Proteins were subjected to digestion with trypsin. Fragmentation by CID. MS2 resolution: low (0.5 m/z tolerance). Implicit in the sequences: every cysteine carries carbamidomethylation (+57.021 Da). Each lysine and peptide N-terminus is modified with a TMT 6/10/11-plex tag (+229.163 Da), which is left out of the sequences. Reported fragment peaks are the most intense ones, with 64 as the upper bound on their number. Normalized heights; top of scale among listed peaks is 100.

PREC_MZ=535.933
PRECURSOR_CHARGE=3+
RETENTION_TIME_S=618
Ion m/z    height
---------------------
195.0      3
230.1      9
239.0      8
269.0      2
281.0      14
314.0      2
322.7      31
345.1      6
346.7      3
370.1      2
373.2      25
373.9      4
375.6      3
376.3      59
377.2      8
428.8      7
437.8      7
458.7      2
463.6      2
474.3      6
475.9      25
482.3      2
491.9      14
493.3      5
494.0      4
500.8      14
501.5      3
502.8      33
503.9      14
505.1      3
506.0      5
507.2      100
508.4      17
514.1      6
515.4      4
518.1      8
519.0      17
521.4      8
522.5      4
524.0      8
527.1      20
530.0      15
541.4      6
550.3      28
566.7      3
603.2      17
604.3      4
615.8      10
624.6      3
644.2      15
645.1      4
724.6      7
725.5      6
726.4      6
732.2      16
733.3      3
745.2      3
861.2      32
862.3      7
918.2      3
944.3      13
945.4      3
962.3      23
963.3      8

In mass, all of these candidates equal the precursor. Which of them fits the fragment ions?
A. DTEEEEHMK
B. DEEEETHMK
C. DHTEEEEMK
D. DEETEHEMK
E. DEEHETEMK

Option B. Matched b and y ions stand at 8 for A, 16 for B, 6 for C, 8 for D and 8 for E.

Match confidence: 99%
What each peak is:
507.2,y2
376.3,y1
861.2,b5
322.7,y3^2+
550.3,b7^2+
373.2,y4^2+
962.3,b6
508.4,y2 13C
603.2,b3
732.2,b4
530.0,p-H2O^3+
644.2,y3
944.3,b6-H2O
615.8,b8^2+
963.3,b6 13C
377.2,y1 13C
862.3,b5 13C
437.8,y5^2+
345.1,b1
474.3,b2
645.1,y3 13C
604.3,b3 13C
733.3,b4 13C
945.4,b6-H2O 13C
566.7,y7^2+